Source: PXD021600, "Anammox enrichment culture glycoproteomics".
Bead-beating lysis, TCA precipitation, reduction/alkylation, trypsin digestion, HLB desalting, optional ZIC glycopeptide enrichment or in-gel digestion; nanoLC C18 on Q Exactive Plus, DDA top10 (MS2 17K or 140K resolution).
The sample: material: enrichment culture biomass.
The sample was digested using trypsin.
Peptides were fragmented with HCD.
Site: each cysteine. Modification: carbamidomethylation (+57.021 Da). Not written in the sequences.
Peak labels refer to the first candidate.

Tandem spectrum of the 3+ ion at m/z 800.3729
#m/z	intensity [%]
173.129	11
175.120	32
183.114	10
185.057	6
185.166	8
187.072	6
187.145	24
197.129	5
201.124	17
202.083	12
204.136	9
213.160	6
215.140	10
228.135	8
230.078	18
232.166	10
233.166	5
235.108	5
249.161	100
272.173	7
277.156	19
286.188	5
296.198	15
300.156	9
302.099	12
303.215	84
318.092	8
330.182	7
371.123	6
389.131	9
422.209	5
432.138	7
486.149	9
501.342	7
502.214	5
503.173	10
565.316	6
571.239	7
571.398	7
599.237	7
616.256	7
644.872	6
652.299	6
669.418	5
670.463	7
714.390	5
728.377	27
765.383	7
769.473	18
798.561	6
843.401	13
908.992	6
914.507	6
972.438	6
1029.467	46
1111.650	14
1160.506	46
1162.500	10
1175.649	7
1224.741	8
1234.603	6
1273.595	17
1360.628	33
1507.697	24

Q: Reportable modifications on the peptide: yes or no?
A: No, none.

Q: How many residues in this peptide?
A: Peptide length = 20 residues.

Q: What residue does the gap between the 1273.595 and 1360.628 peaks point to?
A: It works out to 87.033, which fits serine (S) (residue mass 87.032).

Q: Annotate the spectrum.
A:
mz,ion
175.120,y1
303.215,y2
565.316,y4
728.377,y5
843.401,y6
422.209,y6++
972.438,y7
1029.467,y8
1160.506,y9
1273.595,y10
1360.628,y11
1507.697,y12
277.156,b2
286.188,y2-NH3
249.161,a2
173.129,int. SI-CO
183.114,int. SI-H2O
187.072,int. DA
201.124,int. SI
202.083,int. NS
228.135,int. LN
235.108,int. FS
300.156,int. DAL
302.099,int. DDA
318.092,int. SDD
389.131,int. SDDA
432.138,int. NSDD

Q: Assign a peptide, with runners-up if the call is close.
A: YLNSDDALFSIMGEDYFDKR (almost certain)

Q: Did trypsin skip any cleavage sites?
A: 1 missed: after K19.

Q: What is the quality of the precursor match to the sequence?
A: Using the theoretical m/z of 800.3669, one obtains an error of +7.6 ppm.

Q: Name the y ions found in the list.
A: y1, y2, y4, y5, y6, y7, y8, y9, y10, y11 and y12.